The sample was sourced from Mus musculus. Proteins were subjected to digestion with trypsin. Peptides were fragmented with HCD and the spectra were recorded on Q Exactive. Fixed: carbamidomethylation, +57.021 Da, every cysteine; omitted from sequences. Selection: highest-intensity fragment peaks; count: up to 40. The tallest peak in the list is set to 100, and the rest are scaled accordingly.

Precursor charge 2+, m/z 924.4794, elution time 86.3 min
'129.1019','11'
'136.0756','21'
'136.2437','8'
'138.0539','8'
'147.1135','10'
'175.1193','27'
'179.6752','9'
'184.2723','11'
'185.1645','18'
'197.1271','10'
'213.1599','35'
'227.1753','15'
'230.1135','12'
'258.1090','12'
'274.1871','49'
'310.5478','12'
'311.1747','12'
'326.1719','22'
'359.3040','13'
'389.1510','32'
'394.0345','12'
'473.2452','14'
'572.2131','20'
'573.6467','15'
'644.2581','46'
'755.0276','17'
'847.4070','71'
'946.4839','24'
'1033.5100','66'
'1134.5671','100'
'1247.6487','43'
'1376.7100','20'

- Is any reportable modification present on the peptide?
  No.

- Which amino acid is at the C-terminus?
  R (arginine).

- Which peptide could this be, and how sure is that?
  * VLMEQLTSVSEELDVR, near certain

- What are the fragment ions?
  175.12 y1 | 185.16 a2 | 213.16 b2 | 230.11 internal-EQ-CO | 258.11 internal-EQ | 274.19 y2 | 389.15 internal-MEQ | 473.25 b4 | 946.48 y8 | 1033.51 y9 | 1134.57 y10 | 1247.65 y11

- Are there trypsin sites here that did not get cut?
  None were missed.

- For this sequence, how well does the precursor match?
  The calculated value is m/z 924.4746, and the resulting error is +5.2 ppm.

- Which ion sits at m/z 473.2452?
  The peak at m/z 473.2452 is b4: the first 4 residues (VLME), charge 1+.